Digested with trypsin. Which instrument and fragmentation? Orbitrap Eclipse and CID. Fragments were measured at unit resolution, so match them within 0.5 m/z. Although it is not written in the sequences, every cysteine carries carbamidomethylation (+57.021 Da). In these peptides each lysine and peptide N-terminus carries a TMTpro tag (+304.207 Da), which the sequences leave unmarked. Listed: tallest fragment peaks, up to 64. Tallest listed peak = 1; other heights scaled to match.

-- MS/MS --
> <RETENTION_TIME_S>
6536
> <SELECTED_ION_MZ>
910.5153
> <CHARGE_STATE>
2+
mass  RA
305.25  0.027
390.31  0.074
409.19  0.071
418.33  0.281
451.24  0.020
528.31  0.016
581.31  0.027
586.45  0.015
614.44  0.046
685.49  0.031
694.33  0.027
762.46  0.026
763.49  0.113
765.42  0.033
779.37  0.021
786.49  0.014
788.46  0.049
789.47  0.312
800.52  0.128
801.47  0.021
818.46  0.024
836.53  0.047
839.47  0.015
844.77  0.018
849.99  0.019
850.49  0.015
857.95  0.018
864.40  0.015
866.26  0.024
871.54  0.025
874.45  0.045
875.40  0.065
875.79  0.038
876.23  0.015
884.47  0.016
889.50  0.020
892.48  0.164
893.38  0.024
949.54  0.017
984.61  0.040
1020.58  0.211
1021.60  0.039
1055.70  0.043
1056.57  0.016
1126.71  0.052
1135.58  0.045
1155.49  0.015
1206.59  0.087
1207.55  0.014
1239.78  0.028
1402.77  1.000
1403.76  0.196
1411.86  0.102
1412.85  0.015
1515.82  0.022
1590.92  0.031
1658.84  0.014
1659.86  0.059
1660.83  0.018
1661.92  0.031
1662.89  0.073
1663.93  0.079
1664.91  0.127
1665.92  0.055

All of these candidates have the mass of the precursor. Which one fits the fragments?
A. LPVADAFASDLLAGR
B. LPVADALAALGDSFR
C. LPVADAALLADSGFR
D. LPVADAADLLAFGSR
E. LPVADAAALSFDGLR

Select B (LPVADALAALGDSFR).

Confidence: firm, 99%
Fragment ions:
ion	m/z
y3	409.19
y5	581.31
y6	694.33
y7	765.42
y8	836.53
y10	1020.58
y11	1135.58
y12	1206.59
y14	1402.77
b1	418.33
b3	614.44
b4	685.49
b5	800.52
b6	871.54
b7	984.61
b8	1055.70
b9	1126.71
b10	1239.78
b12	1411.86
y2-NH3	305.25
y8-H2O	818.46
a1	390.31
a3	586.45
b5 isotope	801.47
y10 isotope	1021.60
b8 isotope	1056.57
y12 isotope	1207.55
y14 isotope	1403.76
b12 isotope	1412.85